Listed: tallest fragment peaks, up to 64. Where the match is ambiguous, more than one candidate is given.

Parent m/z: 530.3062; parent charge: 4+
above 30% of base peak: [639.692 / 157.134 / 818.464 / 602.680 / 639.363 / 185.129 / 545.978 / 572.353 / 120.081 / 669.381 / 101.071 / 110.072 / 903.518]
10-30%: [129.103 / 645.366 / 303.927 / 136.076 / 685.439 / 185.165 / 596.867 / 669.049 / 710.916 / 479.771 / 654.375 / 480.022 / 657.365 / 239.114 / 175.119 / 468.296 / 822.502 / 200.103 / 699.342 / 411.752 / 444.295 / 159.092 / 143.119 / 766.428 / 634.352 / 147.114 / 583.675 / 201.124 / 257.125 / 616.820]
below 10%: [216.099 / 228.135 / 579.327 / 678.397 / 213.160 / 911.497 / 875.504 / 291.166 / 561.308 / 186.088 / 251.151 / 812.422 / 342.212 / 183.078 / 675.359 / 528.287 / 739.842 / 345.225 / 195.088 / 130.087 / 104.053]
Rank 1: LAQGISQLDKELHLQVVAR
Reliability: 99%
Monoisotopic mass: 2117.1957 Da
Intensity explained: 57%
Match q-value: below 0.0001
Protein match: Conserved oligomeric Golgi complex subunit 5 (Cog5, Q8C0L8)
Organism: Mus musculus
Annotation:
  175.119 y1
  345.225 y3
  444.295 y4
  572.353 y5
  685.439 y6
  822.502 y7
  411.752 y7++
  468.296 y8++
  596.867 y10++
  654.375 y11++
  710.916 y12++
  818.464 y14++
  545.978 y14+++
  583.675 y15+++
  903.518 y16++
  602.680 y16+++
  645.366 y17+++
  669.049 y18+++
  185.129 b2
  766.428 y13-NH3++
  157.134 a2
  186.088 QG internal
  200.103 AQ internal
  201.124 IS internal
  216.099 SQ internal
  228.135 QV internal
  251.151 LH internal
  257.125 AQG internal
  101.071 imm(Q)
  110.072 imm(H)
  669.381 y18+++ iso1

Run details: Sample from Mus musculus. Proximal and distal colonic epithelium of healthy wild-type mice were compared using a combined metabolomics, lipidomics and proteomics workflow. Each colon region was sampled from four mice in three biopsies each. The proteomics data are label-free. Recorded for this sample: genotype: wild type; health: healthy. Digest: trypsin. Tandem mass spectra were obtained on Q Exactive HF-X by means of HCD fragmentation.